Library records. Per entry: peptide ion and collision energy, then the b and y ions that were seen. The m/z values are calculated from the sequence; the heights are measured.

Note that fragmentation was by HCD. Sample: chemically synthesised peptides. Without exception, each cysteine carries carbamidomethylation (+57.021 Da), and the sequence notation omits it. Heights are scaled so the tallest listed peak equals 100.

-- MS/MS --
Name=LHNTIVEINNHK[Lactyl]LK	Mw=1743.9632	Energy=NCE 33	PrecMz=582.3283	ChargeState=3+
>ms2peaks
147.113, 16 (y1+); 233.624, 1 (b4++)
251.150, 100 (b2+); 260.197, 8 (y2+)
290.166, 2 (b5++); 299.190, 5 (y4++)
356.211, 5 (y5++); 365.193, 15 (b3+)
404.222, 2 (b7++); 413.233, 11 (y6++)
460.313, 24 (y3+); 460.764, 1 (b8++)
466.241, 29 (b4+); 469.775, 16 (y7++)
517.785, 1 (b9++); 534.296, 7 (y8++)
579.325, 21 (b5+); 583.830, 14 (y9++)
597.372, 19 (y4+); 640.372, 7 (y10++)
678.393, 17 (b6+); 690.896, 9 (y11++)
711.415, 18 (y5+); 743.394, 4 (b12++)
747.917, 17 (y12++); 799.936, 1 (b13++)
807.436, 22 (b7+); 816.447, 2 (y13++)
825.458, 49 (y6+); 920.520, 5 (b8+)
938.542, 27 (y7+); 1034.563, 2 (b9+)
1067.584, 40 (y8+); 1166.653, 42 (y9+)
1279.737, 9 (y10+); 1285.665, 1 (b11+)
1380.785, 1 (y11+)

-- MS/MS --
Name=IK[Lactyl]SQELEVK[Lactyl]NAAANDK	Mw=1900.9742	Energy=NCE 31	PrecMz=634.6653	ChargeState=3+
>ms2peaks
147.113, 83 (y1+); 201.123, 37 (b3++)
224.114, 7 (y4++); 262.140, 23 (y2+)
265.153, 2 (b4++); 295.151, 5 (y6++)
314.207, 41 (b2+); 329.674, 3 (b5++)
376.183, 44 (y3+); 386.216, 32 (b6++)
401.239, 21 (b3+); 447.220, 53 (y4+)
450.737, 2 (b7++); 452.230, 45 (y8++)
501.764, 27 (y9++); 518.257, 71 (y5+)
529.298, 20 (b4+); 589.294, 56 (y6+)
657.351, 5 (b10++); 658.341, 67 (b5+)
692.870, 4 (b11++); 703.337, 100 (y7+)
763.907, 1 (b13++); 771.425, 19 (b6+)
878.442, 3 (b15++); 900.467, 31 (b7+)
903.453, 38 (y8+); 999.536, 24 (b8+)
1002.521, 19 (y9+); 1131.564, 11 (y10+)
1501.749, 1 (y13+)

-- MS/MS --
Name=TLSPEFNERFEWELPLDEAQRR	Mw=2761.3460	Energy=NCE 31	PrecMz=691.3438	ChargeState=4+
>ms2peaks
175.119, 12 (y1+); 215.139, 49 (b2+)
230.143, 1 (y3++); 265.662, 1 (y4++)
302.171, 8 (b3+); 330.183, 31 (y5++)
331.220, 1 (y2+); 387.696, 1 (y6++)
459.279, 1 (y3+); 492.765, 4 (y8++)
537.764, 2 (b9++); 549.307, 11 (y9++)
613.828, 1 (y10++); 615.652, 3 (y14+++)
659.358, 1 (y5+); 675.335, 1 (b6+)
696.680, 5 (y16+++); 706.868, 1 (y11++)
745.703, 15 (y17+++); 771.389, 6 (y12++)
788.717, 4 (y18+++); 789.378, 12 (b7+)
821.068, 56 (y19+++); 844.923, 3 (y13++)
850.079, 100 (y20+++); 887.469, 6 (y7+)
887.773, 6 (y21+++); 938.449, 1 (b15++)
984.522, 3 (y8+); 1044.516, 2 (y16++)
1152.545, 1 (b19++); 1182.572, 1 (y18++)

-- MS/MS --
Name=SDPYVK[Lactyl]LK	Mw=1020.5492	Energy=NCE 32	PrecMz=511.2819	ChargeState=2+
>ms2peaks
147.113, 12 (y1+); 203.066, 23 (b2+)
260.197, 7 (y2+); 280.194, 1 (y4++)
300.119, 3 (b3+); 361.726, 1 (y5++)
410.252, 100 (y6++); 460.313, 19 (y3+)
463.182, 1 (b4+); 467.766, 2 (y7++)
559.381, 42 (y4+); 562.251, 1 (b5+)
722.445, 36 (y5+); 819.497, 32 (y6+)
875.451, 1 (b7+); 934.524, 1 (y7+)

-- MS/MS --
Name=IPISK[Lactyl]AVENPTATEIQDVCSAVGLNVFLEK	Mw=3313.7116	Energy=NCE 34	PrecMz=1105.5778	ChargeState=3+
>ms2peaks
147.113, 30 (y1+); 276.155, 23 (y2+)
389.239, 33 (y3+); 536.308, 70 (y4+)
749.419, 29 (y6+); 781.482, 30 (b7+)
910.524, 30 (b8+); 919.525, 80 (y8+)
1018.593, 37 (y9+); 1024.567, 100 (b9+)
1394.753, 57 (b13+)

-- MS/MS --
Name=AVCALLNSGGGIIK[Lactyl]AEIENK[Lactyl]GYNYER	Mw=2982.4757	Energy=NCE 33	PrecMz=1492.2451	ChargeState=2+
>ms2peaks
171.113, 32 (b2+); 175.119, 63 (y1+)
402.181, 100 (b4+); 467.225, 42 (y3+)
581.268, 41 (y4+); 801.353, 91 (y6+)
1001.469, 45 (y7+); 1115.512, 74 (y8+)
1244.554, 85 (y9+); 1357.638, 49 (y10+)
1486.681, 39 (y11+); 1557.718, 73 (y12+)
1757.834, 37 (y13+)

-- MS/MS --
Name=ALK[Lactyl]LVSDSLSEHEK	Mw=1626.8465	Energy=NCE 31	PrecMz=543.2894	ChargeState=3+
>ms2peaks
147.113, 22 (y1+); 185.128, 37 (b2+)
207.111, 1 (y3++); 271.632, 2 (y4++)
276.155, 15 (y2+); 315.148, 15 (y5++)
371.690, 13 (y6++); 385.245, 97 (b3+)
413.214, 34 (y3+); 415.206, 15 (y7++)
472.720, 9 (y8++); 498.329, 31 (b4+)
516.236, 31 (y9++); 542.257, 21 (y4+)
565.770, 23 (y10++); 597.397, 17 (b5+)
622.312, 15 (y11++); 629.289, 100 (y5+)
684.429, 1 (b6+); 722.370, 33 (y12++)
742.373, 35 (y6+); 778.912, 1 (y13++)
799.456, 4 (b7+); 829.405, 32 (y7+)
944.432, 28 (y8+); 1031.464, 87 (y9+)
1130.532, 42 (y10+); 1243.616, 4 (y11+)

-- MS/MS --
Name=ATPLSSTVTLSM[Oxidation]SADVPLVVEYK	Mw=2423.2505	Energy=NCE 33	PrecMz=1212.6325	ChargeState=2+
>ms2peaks
147.113, 13 (y1+); 173.092, 3 (b2+)
270.145, 8 (b3+); 310.176, 34 (y2+)
383.229, 11 (b4+); 439.219, 23 (y3+)
470.261, 11 (b5+); 538.287, 39 (y4+)
557.293, 2 (b6+); 637.356, 16 (y5+)
757.409, 5 (b8+); 847.492, 100 (y7+)
858.457, 3 (b9+); 946.561, 19 (y8+)
1061.588, 9 (y9+); 1132.625, 8 (y10+)
1219.657, 11 (y11+); 1366.692, 3 (y12+)
1453.724, 9 (y13+); 1566.808, 3 (y14+)
1667.856, 5 (y15+)

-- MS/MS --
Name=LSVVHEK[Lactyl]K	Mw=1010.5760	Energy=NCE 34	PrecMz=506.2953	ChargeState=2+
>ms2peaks
147.113, 15 (y1+); 201.123, 31 (b2+)
300.192, 12 (b3+); 307.169, 36 (y4++)
347.229, 49 (y2+); 356.703, 29 (y5++)
406.237, 23 (y6++); 449.753, 38 (y7++)
476.271, 32 (y3+); 536.319, 5 (b5+)
613.330, 100 (y4+); 665.362, 14 (b6+)
712.399, 64 (y5+); 811.467, 37 (y6+)
865.478, 3 (b7+); 898.499, 58 (y7+)

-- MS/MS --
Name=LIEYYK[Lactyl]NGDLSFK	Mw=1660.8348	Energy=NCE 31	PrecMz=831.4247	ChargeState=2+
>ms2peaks
147.113, 29 (y1+); 227.175, 100 (b2+)
294.181, 29 (y2+); 356.218, 36 (b3+)
381.213, 28 (y3+); 490.756, 2 (y8++)
494.297, 35 (y4+); 519.281, 13 (b4+)
527.266, 17 (b8++); 572.288, 16 (y9++)
609.324, 10 (y5+); 641.322, 3 (b10++)
666.346, 42 (y6+); 718.341, 16 (y11++)
780.389, 77 (y7+); 980.505, 47 (y8+)
996.504, 1 (b7+); 1053.525, 1 (b8+)
1143.568, 64 (y9+); 1168.552, 1 (b9+)
1306.631, 44 (y10+); 1368.668, 1 (b11+)
1435.674, 35 (y11+); 1548.758, 3 (y12+)